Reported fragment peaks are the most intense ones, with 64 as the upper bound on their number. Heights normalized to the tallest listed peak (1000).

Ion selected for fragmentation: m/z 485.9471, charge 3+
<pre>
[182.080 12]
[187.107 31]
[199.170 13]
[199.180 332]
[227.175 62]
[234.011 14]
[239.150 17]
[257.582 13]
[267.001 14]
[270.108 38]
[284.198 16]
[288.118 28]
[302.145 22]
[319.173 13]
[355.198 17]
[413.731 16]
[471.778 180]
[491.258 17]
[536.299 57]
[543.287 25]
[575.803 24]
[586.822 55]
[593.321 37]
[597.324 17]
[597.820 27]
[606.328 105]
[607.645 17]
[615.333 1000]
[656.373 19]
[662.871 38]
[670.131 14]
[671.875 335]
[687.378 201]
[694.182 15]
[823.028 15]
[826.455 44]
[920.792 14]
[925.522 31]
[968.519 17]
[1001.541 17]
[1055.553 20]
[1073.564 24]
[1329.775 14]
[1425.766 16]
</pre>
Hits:
1. LLGTEVRPVTAGSR, probability 99%
Mods: none
Matched intensity: 85%
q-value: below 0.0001
From protein: Tryptophan synthase beta chain (trpB-1, Q8KF11)
Taxon: Chlorobaculum tepidum
Order taken from the database: V6-R7, P8-V9, T10-A11, G12-R14
Matched peaks:
<pre>
[182.080 12] <n/a>
[187.107 31] <n/a>
[199.170 13] <n/a>
[199.180 332] <a2>
[227.175 62] <b2>
[234.011 14] <n/a>
[239.150 17] <n/a>
[257.582 13] <n/a>
[267.001 14] <n/a>
[270.108 38] <internal GTE-H2O>
[284.198 16] <b3>
[288.118 28] <internal GTE>
[302.145 22] <y3-NH3>
[319.173 13] <y3>
[355.198 17] <n/a>
[413.731 16] <y8-NH3^2>
[471.778 180] <y9^2>
[491.258 17] <y5>
[536.299 57] <y10^2>
[543.287 25] <n/a>
[575.803 24] <n/a>
[586.822 55] <y11^2>
[593.321 37] <n/a>
[597.324 17] <n/a>
[597.820 27] <n/a>
[606.328 105] <y12-H2O^2>
[607.645 17] <n/a>
[615.333 1000] <y12^2>
[656.373 19] <n/a>
[662.871 38] <y13-H2O^2>
[670.131 14] <n/a>
[671.875 335] <y13^2>
[687.378 201] <y7>
[694.182 15] <n/a>
[823.028 15] <n/a>
[826.455 44] <y8-NH3>
[920.792 14] <n/a>
[925.522 31] <y9-NH3>
[968.519 17] <n/a>
[1001.541 17] <n/a>
[1055.553 20] <n/a>
[1073.564 24] <n/a>
[1329.775 14] <n/a>
[1425.766 16] <n/a>
</pre>

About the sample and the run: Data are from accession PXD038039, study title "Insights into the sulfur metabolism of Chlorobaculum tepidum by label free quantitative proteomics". The sample analysed here came from Chlorobaculum tepidum TLS. Conditions of this sample: material: whole cell lysate; time: 40 hours post incubation. For digestion, trypsin was used. Peptide fragmentation: HCD.